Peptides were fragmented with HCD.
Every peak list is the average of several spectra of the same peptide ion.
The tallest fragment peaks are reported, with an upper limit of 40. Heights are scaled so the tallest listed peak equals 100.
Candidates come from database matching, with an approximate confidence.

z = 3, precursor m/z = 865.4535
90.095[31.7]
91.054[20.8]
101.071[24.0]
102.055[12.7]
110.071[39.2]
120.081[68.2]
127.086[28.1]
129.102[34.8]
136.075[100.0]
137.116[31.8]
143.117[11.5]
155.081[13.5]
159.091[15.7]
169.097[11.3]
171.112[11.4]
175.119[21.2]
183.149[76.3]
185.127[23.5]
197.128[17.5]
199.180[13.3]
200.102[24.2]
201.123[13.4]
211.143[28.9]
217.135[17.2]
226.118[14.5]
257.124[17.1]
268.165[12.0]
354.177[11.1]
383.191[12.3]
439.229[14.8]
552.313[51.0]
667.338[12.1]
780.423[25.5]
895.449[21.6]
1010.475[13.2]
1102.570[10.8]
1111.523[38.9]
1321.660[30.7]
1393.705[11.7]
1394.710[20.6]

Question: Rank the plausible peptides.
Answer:
1) AQGVQLTAK[Carbamyl]LGYPITDDLDIYTR: 0.99

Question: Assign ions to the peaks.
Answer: 101.07 -> imm(Q), 136.08 -> imm(Y), 175.12 -> y1, 200.10 -> b2, 257.12 -> b3, 439.23 -> y3, 552.31 -> y4, 667.34 -> y5, 780.42 -> y6, 895.45 -> y7, 1010.48 -> y8, 1111.52 -> y9, 1321.66 -> y11